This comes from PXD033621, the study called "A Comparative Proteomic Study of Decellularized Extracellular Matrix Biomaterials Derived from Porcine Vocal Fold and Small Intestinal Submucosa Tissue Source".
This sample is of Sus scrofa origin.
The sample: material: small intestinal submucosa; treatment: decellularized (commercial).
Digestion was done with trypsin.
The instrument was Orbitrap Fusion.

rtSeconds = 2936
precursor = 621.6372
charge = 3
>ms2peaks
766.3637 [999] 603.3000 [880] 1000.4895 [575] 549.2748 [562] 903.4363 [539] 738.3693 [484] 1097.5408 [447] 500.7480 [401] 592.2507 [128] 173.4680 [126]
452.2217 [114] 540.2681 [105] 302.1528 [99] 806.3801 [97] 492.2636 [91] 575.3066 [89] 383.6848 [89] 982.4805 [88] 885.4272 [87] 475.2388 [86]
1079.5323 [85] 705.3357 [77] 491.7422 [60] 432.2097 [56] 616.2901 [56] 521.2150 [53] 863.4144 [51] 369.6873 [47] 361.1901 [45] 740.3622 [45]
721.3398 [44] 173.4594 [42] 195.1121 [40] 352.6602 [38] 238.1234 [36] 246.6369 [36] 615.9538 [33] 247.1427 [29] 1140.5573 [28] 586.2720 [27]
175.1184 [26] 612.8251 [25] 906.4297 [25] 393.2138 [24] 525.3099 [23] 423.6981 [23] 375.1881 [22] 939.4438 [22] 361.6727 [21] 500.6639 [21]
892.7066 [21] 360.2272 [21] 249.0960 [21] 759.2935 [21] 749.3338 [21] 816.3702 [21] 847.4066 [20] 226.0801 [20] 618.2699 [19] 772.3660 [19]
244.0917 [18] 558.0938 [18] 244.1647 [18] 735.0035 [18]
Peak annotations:
y1 +R	175.12
y4 +NAC[Carboxymethyl]	521.22
y5 +A	592.25
y6 +L	705.34
y7 +T	806.38
y8 +P	903.44
y8^2+	452.22
y9 +P	1000.49
y9^2+	500.75
y10 +P	1097.54
y10^2+	549.27
b4	475.24
b4^2+	238.12
b5 +Q	603.30
b5^2+	302.15
b6 +Y	766.36
b6^2+	383.68
b7 +P	863.41
b7^2+	432.21
y8-H2O	885.43
y9-H2O	982.48
y9-H2O^2+	491.74
y10-H2O	1079.53
y10-H2O^2+	540.27
b5-NH3	586.27
b6-NH3	749.33
b7-NH3^2+	423.70
b10-H2O	1140.56
a5	575.31
a6	738.37
int. PP	195.11
int. PPPT	393.21
Best hit: RGFNQYPPPTLANAC[Carboxymethyl]R 99%
Mods: carboxymethylation on C15 | Theoretical neutral mass: 1861.8894 Da | Precursor error: +0.2 ppm | Bonds covered: 10 of 15 | Neutral mass: 1861.890 Da | Order not shown by the fragments: R1-N4, N13-C15